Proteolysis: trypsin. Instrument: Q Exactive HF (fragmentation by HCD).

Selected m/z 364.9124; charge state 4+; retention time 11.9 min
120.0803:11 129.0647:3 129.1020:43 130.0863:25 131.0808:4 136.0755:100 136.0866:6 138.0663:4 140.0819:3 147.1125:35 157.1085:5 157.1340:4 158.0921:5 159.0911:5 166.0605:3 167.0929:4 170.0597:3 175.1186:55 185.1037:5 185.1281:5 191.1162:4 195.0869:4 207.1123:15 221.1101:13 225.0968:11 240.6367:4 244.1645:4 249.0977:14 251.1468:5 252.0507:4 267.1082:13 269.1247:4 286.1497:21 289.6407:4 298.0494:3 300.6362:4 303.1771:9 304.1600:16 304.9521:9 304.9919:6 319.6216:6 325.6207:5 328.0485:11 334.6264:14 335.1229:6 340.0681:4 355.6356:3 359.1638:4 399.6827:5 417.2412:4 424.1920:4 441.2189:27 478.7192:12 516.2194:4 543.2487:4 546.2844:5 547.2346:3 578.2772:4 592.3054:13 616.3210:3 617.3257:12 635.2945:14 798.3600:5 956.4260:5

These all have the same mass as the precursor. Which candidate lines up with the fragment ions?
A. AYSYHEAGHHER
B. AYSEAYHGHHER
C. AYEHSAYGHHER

It's C: AYEHSAYGHHER. The b and y ions that match come to 7 for A, 7 for B and 11 for C.

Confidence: very strong
Peaks accounted for: 136.08 immonium Y, 157.11 y1-H2O, 158.09 y1-NH3, 167.09 int GH-CO, 175.12 y1, 195.09 int GH, 207.11 a2, 221.11 y3^2, 225.10 int HS, 249.10 int EH-H2O, 267.11 int EH, 286.15 y2-H2O, 289.64 y4^2, 304.16 y2, 399.68 y6^2, 424.19 y3-NH3, 441.22 y3, 478.72 y8^2, 578.28 y4, 635.29 y5, 798.36 y6, 956.43 y8